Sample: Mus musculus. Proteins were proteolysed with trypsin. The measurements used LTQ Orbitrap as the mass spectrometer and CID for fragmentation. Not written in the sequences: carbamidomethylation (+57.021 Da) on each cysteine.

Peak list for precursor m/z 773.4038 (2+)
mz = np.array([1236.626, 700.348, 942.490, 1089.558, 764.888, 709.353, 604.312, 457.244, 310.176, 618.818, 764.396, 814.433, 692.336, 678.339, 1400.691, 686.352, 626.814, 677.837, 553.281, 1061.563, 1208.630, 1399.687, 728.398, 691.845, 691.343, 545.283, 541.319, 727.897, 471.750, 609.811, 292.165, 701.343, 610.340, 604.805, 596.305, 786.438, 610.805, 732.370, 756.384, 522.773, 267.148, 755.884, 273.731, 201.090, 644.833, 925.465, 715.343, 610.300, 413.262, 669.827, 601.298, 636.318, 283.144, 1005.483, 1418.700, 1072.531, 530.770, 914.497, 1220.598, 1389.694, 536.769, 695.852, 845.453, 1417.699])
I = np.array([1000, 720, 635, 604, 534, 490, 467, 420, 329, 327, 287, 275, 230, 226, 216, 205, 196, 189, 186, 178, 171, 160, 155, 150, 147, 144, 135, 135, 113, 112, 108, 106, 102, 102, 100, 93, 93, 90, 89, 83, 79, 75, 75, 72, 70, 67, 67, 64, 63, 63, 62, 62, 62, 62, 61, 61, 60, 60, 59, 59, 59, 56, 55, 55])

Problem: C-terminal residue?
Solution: The residue is lysine (K).

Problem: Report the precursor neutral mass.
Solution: 1544.793 Da = 2 × (m/z − 1.00728).

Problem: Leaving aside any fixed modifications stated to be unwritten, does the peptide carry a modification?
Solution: Modifications to report: none.

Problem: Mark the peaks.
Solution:
  310.176 y2 +YK
  457.244 y3 +F
  604.312 y4 +F
  732.370 y5 +Q
  845.453 y6 +L
  1005.483 y7 +C
  1389.694 y10 +KQQ
  413.262 b3 +RKQ
  541.319 b4 +Q
  701.343 b5 +C
  814.433 b6 +L
  942.490 b7 +Q
  471.750 b7²⁺
  1089.558 b8 +F
  545.283 b8²⁺
  1236.626 b9 +F
  618.818 b9²⁺
  1399.687 b10 +Y
  700.348 b10²⁺
  292.165 y2-H2O
  715.343 y5-NH3
  925.465 b7-NH3
  1072.531 b8-NH3
  536.769 b8-NH3²⁺
  609.811 b9-H2O²⁺
  610.300 b9-NH3²⁺
  691.343 b10-H2O²⁺
  786.438 a6
  914.497 a7
  1061.563 a8
  1208.630 a9
  764.396 prec-H2O²⁺
  764.888 prec-NH3²⁺
  610.805 b9-NH3²⁺+i
  691.845 b10-H2O²⁺+i
  1400.691 b10+i

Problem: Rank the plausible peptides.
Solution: RKQQCLQFFYK
ID confidence: confident, 99%

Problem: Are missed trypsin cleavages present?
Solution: 2, namely after R1 and K2.